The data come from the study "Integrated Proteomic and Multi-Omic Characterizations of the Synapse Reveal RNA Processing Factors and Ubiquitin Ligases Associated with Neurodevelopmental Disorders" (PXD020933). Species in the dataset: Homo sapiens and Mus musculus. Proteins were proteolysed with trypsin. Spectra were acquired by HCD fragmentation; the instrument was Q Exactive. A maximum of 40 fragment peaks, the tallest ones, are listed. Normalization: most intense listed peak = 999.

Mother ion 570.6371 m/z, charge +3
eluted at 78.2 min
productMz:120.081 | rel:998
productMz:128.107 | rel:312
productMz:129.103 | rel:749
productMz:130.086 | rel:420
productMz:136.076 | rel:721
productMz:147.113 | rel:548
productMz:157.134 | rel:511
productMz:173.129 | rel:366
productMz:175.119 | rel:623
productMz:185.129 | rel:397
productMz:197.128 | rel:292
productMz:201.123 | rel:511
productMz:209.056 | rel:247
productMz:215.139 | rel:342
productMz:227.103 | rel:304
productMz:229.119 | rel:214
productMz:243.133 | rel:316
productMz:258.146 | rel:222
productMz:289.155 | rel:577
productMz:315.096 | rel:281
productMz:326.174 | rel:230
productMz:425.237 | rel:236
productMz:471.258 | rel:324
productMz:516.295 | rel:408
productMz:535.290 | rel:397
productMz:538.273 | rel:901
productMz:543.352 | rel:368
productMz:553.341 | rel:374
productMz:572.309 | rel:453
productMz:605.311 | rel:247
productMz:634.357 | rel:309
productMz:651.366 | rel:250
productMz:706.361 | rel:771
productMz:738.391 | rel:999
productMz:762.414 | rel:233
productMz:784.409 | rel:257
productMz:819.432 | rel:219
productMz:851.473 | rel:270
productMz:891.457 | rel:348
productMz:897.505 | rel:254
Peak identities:
147.113 y1
605.311 y5
706.361 y6
819.432 y7
535.290 b4
634.357 b5
762.414 b6
891.457 b7
129.103 y1-H2O
130.086 y1-NH3
258.146 y2-H2O
128.107 a1
First choice: (ac)-LLHEVQELTTEVEK 0.75
Measured neutral mass: 1708.889 Da